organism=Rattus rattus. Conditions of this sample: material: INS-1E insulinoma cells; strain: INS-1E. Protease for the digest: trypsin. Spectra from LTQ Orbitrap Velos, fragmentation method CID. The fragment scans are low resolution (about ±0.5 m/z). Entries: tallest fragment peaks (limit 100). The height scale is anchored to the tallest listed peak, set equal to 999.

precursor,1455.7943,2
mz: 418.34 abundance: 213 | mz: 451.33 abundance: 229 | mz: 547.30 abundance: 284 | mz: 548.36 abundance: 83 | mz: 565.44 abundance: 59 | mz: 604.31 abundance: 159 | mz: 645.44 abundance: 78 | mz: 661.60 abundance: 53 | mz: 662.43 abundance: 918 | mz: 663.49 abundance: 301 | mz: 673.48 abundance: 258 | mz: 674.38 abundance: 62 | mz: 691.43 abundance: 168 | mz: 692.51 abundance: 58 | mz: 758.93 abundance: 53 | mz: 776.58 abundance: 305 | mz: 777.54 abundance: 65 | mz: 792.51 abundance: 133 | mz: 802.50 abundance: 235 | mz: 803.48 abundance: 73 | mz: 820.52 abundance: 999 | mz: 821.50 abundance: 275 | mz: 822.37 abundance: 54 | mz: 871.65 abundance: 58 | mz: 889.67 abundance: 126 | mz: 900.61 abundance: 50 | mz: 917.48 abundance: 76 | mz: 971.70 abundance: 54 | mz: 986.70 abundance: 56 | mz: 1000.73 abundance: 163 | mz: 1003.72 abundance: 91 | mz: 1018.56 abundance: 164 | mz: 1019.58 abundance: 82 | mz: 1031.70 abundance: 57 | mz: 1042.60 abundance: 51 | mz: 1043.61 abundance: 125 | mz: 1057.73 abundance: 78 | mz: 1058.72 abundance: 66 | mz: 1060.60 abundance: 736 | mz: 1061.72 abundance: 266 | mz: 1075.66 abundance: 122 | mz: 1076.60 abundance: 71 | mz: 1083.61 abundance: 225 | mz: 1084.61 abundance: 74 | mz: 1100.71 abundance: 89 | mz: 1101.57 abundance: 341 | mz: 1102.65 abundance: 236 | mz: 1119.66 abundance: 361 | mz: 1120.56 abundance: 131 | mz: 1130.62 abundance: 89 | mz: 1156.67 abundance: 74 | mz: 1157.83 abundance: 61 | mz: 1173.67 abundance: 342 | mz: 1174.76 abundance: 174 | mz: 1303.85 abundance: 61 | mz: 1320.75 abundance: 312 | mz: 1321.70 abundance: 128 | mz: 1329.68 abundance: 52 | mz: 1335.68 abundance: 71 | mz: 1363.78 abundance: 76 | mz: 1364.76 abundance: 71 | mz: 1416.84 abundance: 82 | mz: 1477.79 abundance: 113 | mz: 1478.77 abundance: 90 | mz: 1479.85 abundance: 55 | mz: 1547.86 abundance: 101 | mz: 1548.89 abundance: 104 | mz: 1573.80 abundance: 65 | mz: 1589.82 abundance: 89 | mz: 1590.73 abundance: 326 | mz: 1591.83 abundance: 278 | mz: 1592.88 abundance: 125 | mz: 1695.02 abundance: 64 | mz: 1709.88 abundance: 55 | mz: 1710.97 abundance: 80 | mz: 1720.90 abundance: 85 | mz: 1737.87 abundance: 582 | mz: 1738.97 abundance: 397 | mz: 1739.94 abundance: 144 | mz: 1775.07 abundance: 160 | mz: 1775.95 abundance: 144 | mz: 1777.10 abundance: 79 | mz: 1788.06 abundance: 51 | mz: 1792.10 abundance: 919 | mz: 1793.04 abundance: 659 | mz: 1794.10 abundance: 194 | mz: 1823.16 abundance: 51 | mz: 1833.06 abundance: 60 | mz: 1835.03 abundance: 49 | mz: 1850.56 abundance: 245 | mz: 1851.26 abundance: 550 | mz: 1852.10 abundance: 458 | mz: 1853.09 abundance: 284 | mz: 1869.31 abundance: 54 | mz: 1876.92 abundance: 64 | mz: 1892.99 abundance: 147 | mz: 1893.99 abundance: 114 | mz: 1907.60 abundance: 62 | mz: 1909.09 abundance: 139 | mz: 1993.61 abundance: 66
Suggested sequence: (+304.21)-IEGSEPTTPFNLFIGNLNPNK(+304.21)
Certainty: 99%
Alternatives: -
PTMs: an iTRAQ 8-plex tag on the N-terminus and an iTRAQ 8-plex tag on K21
Monoisotopic mass: 2909.5748 Da
Error: -0.3 ppm
Backbone bonds with an ion: 20 of 20
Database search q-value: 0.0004
What each peak is: {"y1": 451.33, "y2": 565.44, "y3": 662.43, "y4": 776.58, "y5": 889.67, "y6": 1003.72, "y7": 1060.60, "y8": 1173.67, "y9": 1320.75, "y11": 1547.86, "y12": 1695.02, "y13": 1792.10, "y14": 1892.99, "b1": 418.34, "b2": 547.30, "b3": 604.31, "b4": 691.43, "b5": 820.52, "b6": 917.48, "b7": 1018.56, "b8": 1119.66, "b10": 1363.78, "b11": 1477.79, "b12": 1590.73, "b13": 1737.87, "y3-NH3": 645.44, "y5-H2O": 871.65, "y7-H2O": 1042.60, "y7-NH3": 1043.61, "y8-NH3": 1156.67, "y9-NH3": 1303.85, "y10-NH3": 1416.84, "y13-NH3": 1775.07, "b4-H2O": 673.48, "b5-H2O": 802.50, "b8-H2O": 1101.57, "b12-NH3": 1573.80, "b13-NH3": 1720.90, "b14-H2O": 1833.06, "a5": 792.51, "a10": 1335.68, "a13": 1709.88, "y3 iso1": 663.49, "b4-H2O iso1": 674.38, "b4 iso1": 692.51, "y4 iso1": 777.54, "b5-H2O iso1": 803.48, "b5 iso1": 821.50, "b7 iso1": 1019.58, "y7 iso1": 1061.72, "b8-H2O iso1": 1102.65, "b8 iso1": 1120.56, "y8-NH3 iso1": 1157.83, "y8 iso1": 1174.76, "y9 iso1": 1321.70, "b10 iso1": 1364.76, "b11 iso1": 1478.77, "y11 iso1": 1548.89, "b12 iso1": 1591.83, "b13 iso1": 1738.97, "y13-NH3 iso1": 1775.95, "y13 iso1": 1793.04, "y14 iso1": 1893.99}